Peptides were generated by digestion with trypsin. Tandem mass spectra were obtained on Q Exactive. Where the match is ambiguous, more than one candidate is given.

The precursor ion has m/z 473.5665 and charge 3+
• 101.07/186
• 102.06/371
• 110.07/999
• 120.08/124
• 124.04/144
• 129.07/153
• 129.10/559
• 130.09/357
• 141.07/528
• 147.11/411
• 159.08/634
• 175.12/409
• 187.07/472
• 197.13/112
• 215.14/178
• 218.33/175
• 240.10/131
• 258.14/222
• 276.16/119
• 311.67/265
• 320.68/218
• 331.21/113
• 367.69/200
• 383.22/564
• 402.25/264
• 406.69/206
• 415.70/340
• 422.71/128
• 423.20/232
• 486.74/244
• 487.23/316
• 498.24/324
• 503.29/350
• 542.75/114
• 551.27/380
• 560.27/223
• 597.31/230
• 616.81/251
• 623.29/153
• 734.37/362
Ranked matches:
1. GELEQQHVDHAR 99%
PTMs: none
Theoretical neutral mass: 1417.6698 Da
Backbone bonds with an ion: 7 of 11
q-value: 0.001
Peak labels: y(1) 175.12, y(3) 383.22, y(4) 498.24, y(5) 597.31, y(6) 734.37, y(6)^2+ 367.69, y(9)^2+ 560.27, y(10)^2+ 616.81, b(2) 187.07, y(7)-H2O^2+ 422.71, y(7)-NH3^2+ 423.20, y(8)-H2O^2+ 486.74, y(8)-NH3^2+ 487.23, y(9)-H2O^2+ 551.27, a(2) 159.08, immonium Q 101.07, immonium E 102.06, immonium H 110.07